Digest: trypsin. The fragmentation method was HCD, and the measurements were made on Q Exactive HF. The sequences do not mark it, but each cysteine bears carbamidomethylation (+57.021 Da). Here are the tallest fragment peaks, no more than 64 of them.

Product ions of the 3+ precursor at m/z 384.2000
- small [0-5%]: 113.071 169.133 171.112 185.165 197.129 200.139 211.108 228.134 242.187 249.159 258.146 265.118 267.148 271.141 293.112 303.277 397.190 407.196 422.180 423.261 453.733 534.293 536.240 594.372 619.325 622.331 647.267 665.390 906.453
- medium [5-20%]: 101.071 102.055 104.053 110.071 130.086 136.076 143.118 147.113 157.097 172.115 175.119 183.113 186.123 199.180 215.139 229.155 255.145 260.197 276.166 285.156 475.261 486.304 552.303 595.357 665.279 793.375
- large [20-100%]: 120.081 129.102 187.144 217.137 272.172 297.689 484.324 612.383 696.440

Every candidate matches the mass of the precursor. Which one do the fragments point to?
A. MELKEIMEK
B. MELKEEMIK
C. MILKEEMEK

MILKEEMEK, choice C.

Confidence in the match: near certain
Fragment annotation:
  102.055 Imm-E
  104.053 Imm-M
  129.102 y1-H2O
  130.086 y1-NH3
  147.113 y1
  217.137 a2
  258.146 y2-H2O
  397.190 y6^2
  407.196 y3
  453.733 y7^2
  486.304 b4
  536.240 y4
  647.267 y5-H2O
  665.279 y5
  793.375 y6
  906.453 y7